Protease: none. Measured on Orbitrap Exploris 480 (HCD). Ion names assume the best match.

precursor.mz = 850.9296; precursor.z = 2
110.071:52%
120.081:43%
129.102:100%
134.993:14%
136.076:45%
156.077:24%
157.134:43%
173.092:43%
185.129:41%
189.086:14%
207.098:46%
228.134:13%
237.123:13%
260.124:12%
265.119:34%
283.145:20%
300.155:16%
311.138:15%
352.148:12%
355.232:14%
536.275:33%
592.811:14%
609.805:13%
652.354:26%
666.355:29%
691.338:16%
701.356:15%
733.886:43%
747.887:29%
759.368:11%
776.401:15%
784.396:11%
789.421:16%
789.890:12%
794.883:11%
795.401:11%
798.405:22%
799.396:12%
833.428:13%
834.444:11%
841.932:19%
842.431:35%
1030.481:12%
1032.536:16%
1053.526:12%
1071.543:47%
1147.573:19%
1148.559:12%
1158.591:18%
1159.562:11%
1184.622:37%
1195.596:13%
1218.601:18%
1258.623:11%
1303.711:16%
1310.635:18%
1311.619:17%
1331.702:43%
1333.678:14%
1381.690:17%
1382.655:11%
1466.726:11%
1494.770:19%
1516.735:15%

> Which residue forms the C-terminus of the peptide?
Residue: serine (S).

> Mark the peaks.
120.081 -> imm F, 136.076 -> imm Y, 157.134 -> a2, 185.129 -> b2, 189.086 -> y2-H2O, 207.098 -> y2, 237.123 -> int(YT-CO), 265.119 -> int(YT), 283.145 -> int(FY-CO), 300.155 -> b3, 311.138 -> int(FY), 352.148 -> y3-H2O, 536.275 -> b10++, 592.811 -> b11++, 666.355 -> b12++, 701.356 -> y12++, 747.887 -> b13++, 789.890 -> b14-NH3++, 798.405 -> b14++, 841.932 -> precursor-H2O++, 842.431 -> precursor-NH3++, 1030.481 -> y8, 1053.526 -> b10-H2O, 1071.543 -> b10, 1158.591 -> y9, 1184.622 -> b11, 1331.702 -> b12, 1494.770 -> b13, 1516.735 -> y13

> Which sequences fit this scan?
* IADGSVKREDIFYTS - very strong

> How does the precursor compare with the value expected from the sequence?
+1.7 ppm, based on a calculated m/z of 850.9281.

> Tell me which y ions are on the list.
y2, y8, y9, y12 and y13.

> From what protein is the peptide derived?
Aldo-keto reductase family 1 member C1 (AKR1C1, Q04828, Homo sapiens), residues 69 to 83 (other genes whose proteins hold it: 3).